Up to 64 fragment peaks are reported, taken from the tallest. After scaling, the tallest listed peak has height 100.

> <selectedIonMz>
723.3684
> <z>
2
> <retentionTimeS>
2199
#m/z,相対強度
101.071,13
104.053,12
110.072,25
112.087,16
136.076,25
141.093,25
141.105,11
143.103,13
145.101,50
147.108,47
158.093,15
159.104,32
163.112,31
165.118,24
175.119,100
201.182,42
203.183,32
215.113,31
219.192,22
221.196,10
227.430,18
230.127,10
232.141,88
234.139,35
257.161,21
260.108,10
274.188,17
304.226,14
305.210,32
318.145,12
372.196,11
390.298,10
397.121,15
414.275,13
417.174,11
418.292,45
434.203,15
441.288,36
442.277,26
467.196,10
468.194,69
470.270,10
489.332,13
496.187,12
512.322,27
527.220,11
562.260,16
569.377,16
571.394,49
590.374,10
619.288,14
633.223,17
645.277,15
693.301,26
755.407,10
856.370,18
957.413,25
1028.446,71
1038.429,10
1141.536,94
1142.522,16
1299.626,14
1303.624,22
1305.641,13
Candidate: [+304.2054]-IATYMQSD[+57.0215]R, leaning
Measured neutral mass: 1444.722 Da
Interpreted peaks: 175.119 = y1 | 1028.446 = y8 | 418.292 = b1 | 693.301 = y5 | 136.076 = imm(Y) | 957.413 = y7 | 856.370 = y6 | 562.260 = y4 | 112.087 = imm(R-NH3) | 158.093 = y1-NH3 | 434.203 = y3 | 489.332 = b2 | 101.071 = imm(Q) | 104.053 = imm(M) | 417.174 = y3-NH3 | 467.196 = ATYM internal | 390.298 = a1 | 590.374 = b3

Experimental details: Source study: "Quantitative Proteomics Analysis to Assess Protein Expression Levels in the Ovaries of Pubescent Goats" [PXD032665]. Species of origin: Capra hircus. enzyme=trypsin. Instrument | Q Exactive HF.